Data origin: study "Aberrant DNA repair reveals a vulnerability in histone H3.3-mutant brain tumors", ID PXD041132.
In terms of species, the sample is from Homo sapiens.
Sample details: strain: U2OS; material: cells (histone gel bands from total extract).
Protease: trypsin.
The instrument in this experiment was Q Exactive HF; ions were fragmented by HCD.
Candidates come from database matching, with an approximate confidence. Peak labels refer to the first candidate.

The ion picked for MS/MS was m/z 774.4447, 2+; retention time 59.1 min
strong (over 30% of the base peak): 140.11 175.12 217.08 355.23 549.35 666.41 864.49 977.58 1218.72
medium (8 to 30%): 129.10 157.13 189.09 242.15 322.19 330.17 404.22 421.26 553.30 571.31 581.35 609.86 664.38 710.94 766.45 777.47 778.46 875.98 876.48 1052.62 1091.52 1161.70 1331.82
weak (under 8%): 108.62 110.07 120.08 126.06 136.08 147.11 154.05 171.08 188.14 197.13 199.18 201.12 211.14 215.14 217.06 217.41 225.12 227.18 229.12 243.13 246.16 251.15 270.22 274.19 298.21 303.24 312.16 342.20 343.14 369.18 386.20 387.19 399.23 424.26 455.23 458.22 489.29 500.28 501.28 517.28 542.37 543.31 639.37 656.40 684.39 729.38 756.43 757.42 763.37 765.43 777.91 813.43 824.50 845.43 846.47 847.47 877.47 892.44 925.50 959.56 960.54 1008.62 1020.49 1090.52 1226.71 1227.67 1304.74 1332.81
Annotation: 175.12 [y1 +R]; 322.19 [y2 +F]; 421.26 [y3 +V]; 549.35 [y4 +K]; 664.38 [y5 +D]; 777.47 [y6 +L]; 864.49 [y7 +S]; 977.58 [y8 +L]; 489.29 [y8^2]; 1161.70 [y9 +K[+56.0262]]; 581.35 [y9^2]; 1218.72 [y10 +G]; 609.86 [y10^2]; 666.41 [y11^2 +L]; 217.08 [b2 +SE]; 330.17 [b3 +L]; 387.19 [b4 +G]; 571.31 [b5 +K[+56.0262]]; 684.39 [b6 +L]; 1226.71 [b11]; 847.47 [y7-NH3]; 959.56 [y8-H2O]; 960.54 [y8-NH3]; 312.16 [b3-H2O]; 369.18 [b4-H2O]; 553.30 [b5-H2O]; 189.09 [a2]; 543.31 [a5]; 656.40 [a6]; 765.43 [p-H2O^2]; 201.12 [int(LS)]; 215.14 [int(EL-CO)]; 225.12 [int(EL-H2O)]; 229.12 [int(LD)]; 242.15 [int(GK[+56.0262])]; 243.13 [int(EL)]; 270.22 [int(K[+56.0262]L-CO)]; 298.21 [int(K[+56.0262]L)]; 355.23 [int(LGK[+56.0262])]; 120.08 [imm. F]
Call: SELGK[+56.0262]LSLDKVFR
How sure: 0.90
PTMs: propionylation on K5
Molecular formula: C70H118N18O21
Calculated monoisotopic mass: 1546.8719 Da
Precursor error: +1.9 ppm
Backbone bonds with an ion: 11 of 12
Protein match: Stomatin-like protein 2, mitochondrial (STOML2, Q9UJZ1)
Location: 136-148
Precursor neutral mass: 1546.875 Da